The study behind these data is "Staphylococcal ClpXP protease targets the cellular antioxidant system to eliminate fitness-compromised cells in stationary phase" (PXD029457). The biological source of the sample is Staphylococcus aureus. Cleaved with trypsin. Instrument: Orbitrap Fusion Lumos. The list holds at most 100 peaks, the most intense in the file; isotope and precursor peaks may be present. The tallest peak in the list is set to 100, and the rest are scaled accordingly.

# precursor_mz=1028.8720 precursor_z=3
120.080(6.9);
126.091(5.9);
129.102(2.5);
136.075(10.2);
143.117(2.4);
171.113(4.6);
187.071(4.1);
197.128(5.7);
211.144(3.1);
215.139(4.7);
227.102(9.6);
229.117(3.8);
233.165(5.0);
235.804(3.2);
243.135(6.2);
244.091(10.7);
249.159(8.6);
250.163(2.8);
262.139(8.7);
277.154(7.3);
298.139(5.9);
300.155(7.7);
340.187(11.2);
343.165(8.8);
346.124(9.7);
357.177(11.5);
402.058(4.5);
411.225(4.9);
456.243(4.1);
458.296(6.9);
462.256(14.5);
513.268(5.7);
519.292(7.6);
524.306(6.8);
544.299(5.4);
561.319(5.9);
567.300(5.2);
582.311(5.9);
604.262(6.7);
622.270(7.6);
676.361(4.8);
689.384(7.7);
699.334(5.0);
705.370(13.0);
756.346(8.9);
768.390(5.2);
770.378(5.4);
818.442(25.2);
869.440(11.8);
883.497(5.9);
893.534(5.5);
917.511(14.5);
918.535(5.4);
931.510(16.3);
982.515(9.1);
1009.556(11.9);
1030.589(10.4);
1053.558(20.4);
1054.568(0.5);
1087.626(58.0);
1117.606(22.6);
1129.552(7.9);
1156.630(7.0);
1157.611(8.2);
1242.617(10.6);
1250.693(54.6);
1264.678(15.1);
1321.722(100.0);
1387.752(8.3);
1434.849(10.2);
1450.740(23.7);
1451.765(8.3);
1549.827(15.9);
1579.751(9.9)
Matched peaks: nothing assigned
Possible sequences: none found